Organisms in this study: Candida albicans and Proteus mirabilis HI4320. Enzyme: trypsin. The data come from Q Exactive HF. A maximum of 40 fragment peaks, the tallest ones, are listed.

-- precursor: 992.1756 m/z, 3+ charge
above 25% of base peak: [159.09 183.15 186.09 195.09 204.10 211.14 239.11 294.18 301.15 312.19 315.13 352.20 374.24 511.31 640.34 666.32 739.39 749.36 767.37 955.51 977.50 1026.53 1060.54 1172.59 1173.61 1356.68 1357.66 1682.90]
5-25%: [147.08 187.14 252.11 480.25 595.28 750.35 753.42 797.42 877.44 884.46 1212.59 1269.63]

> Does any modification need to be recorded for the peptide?
The answer is no.

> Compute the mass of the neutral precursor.
First m/z − 1.00728, then × 3: 2973.505 Da.

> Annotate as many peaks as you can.
imm W (159.09); internal PL-CO (183.15); internal GQ (186.09); internal PL (211.14); b2 (239.11); internal HN (252.11); internal TPL-H2O (294.18); internal TPL (312.19); internal QDA (315.13); b3 (352.20); y3 (374.24); b4 (480.25); y4 (511.31); b5 (595.28); y5 (640.34); b6 (666.32); b7-H2O (749.36); b7-NH3 (750.35); y6 (753.42); b7 (767.37); y7 (884.46); y8 (955.51); b9 (977.50); y9 (1026.53); b10-H2O (1060.54); b11-H2O (1173.61); y11 (1269.63); y12 (1356.68)

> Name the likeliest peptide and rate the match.
THLQDATPLTLGQEISGWAAMLEHNIK
Probability correct: 0.99
Competing matches: none found

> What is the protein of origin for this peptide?
Fumarate hydratase class II (fumC, B4EVY7, Proteus mirabilis), residues 187 to 213.

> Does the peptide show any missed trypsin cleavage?
No missed sites.